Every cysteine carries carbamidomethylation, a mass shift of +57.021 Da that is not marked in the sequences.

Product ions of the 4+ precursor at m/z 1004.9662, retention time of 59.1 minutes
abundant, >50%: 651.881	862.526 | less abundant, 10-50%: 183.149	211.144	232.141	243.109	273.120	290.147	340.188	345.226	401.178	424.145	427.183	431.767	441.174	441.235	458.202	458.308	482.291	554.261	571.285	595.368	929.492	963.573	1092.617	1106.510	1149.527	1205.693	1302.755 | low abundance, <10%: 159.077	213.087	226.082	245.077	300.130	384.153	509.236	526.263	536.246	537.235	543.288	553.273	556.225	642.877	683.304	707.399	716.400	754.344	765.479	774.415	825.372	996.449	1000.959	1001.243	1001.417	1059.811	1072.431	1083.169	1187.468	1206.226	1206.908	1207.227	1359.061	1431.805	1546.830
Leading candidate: TGNQGIEAAMDWLM[+15.9949]EHEDDPDVDEPLETPLGHILGR
Confidence in the match: about even
Not ruled out: TGNQGIEAAM[+15.9949]DWLMEHEDDPDVDEPLETPLGHILGR (about even)
Too few site-determining ions to place the modification firmly.
Source protein: UBX domain-containing protein 1 (UBXN1, Q04323)
Location: 27-62
Protein's organism: Homo sapiens
Ions assigned for the leading candidate:
y2 +GR	232.141
y3 +L	345.226
y4 +I	458.308
y5 +H	595.368
y7 +LG	765.479
y8 +P	862.526
y8++	431.767
y9 +T	963.573
y9++	482.291
y10 +E	1092.617
y11 +L	1205.693
y12 +P	1302.755
y12++	651.881
y13 +E	1431.805
y13++	716.400
y14 +D	1546.830
y17++ +PDV	929.492
y29+++	1106.510
y30+++ +E	1149.527
y32+++ +GI	1206.226
b2 +TG	159.077
b3 +N	273.120
b4 +Q	401.178
b5 +G	458.202
b6 +I	571.285
y12-H2O++	642.877
y13-H2O++	707.399
b4-NH3	384.153
b5-NH3	441.174
b6-H2O	553.273
b6-NH3	554.261
b7-NH3	683.304
b8-NH3	754.344
b9-NH3	825.372
a6	543.288
internal-PL-CO	183.149
internal-PL	211.144
internal-DP	213.087
internal-NQ	243.109
internal-ED	245.077
internal-GNQ	300.130
internal-EPL	340.188
internal-DPDV	427.183
internal-PLET	441.235
internal-PDVDE	556.225

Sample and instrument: Species: Homo sapiens. Spectra were acquired by HCD fragmentation.